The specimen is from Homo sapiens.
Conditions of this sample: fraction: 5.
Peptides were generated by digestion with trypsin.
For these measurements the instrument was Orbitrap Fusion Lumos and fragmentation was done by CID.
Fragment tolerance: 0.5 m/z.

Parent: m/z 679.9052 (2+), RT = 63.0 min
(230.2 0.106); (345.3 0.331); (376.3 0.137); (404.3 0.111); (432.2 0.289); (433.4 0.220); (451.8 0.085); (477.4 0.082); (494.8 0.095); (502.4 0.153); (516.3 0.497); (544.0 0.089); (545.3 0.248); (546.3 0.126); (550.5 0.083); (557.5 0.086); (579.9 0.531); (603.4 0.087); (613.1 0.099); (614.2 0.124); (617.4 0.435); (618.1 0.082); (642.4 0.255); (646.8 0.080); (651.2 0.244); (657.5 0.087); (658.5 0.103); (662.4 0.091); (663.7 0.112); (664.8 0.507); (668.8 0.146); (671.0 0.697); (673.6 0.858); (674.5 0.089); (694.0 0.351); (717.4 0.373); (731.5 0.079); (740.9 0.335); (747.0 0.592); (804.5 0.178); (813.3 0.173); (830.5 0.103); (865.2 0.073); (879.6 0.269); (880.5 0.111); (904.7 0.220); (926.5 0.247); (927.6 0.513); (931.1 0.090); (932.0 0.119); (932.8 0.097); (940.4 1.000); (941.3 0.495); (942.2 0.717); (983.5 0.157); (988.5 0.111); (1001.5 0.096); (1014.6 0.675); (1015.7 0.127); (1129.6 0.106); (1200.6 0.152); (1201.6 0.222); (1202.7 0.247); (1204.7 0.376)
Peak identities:
y1	376.3
y2	433.4
y5	717.4
y6	830.5
y7	927.6
y8	1014.6
b1	345.3
b2	432.2
b4	642.4
b6	813.3
b7	926.5
b8	983.5
a2	404.3
p-18^2	671.0
y8 M+1	1015.7
Best candidate: [+229.1629]-DSPIGNLGK[+229.1629], probability 0.99
Calculated mass: 1357.7971 Da; Error: -0.9 ppm; Intensity explained: 28%; Bond coverage: 7 of 8; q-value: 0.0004; Precursor neutral mass: 1357.796 Da